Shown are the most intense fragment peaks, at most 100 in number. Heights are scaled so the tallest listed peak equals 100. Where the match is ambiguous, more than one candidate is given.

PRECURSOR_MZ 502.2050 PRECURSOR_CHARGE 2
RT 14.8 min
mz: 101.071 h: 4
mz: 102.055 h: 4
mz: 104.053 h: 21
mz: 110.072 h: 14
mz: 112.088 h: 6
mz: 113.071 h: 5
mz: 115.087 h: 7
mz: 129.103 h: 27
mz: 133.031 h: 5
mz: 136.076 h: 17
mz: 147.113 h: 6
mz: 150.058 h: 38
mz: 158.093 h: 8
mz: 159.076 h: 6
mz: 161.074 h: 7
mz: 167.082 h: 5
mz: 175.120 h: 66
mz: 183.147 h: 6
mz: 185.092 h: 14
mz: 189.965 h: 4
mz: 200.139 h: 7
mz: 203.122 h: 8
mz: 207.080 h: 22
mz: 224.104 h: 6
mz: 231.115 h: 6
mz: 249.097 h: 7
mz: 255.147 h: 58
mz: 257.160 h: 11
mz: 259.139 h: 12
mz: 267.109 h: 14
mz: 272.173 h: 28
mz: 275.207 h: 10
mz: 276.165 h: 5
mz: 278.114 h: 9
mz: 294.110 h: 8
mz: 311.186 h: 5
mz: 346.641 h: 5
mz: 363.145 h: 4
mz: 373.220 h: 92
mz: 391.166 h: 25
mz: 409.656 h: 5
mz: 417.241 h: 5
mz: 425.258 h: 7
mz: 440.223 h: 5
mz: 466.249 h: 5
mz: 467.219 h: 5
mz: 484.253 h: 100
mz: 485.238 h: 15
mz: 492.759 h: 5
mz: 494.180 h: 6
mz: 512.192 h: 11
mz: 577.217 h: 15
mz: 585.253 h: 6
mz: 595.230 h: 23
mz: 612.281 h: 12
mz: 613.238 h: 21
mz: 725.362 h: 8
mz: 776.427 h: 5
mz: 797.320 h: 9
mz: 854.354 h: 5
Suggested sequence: EHGGMTPSGM (confident, 99%)
Modifications: none | Molecular formula: C39H62N12O15S2 | Calculated monoisotopic mass: 1002.3899 Da | Error: +5.5 ppm | Matched intensity: 27% | Bonds covered: 6 of 9 | Measured neutral mass: 1002.395 Da | Peptide ends: one end was not made by the enzyme | Residues whose order the peaks leave open: E1-H2, G3-M5
Fragment ions:
a1	102.055
imm. M	104.053
imm. H	110.072
y1	150.058
y2	207.080
b2-H2O	249.097
b2	267.109
y3	294.110
b7-H2O^2	346.641
b4-H2O	363.145
y4	391.166
b5-H2O	494.180
b5	512.192
b6-H2O	595.230
b6	613.238
b8	797.320
b9	854.354

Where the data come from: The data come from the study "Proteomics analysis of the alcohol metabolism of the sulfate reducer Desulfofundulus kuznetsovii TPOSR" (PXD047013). Organism: Desulfofundulus sp. TPOSR. Conditions of this sample: strain: TPOSR (DSM 110707); genome: GCF_011393055.1; material: cells; treatment: lactate (20 mM) as electron donor; time: mid-exponential phase. Protease: trypsin. Acquisition details: instrument Orbitrap Exploris 480, fragmentation HCD.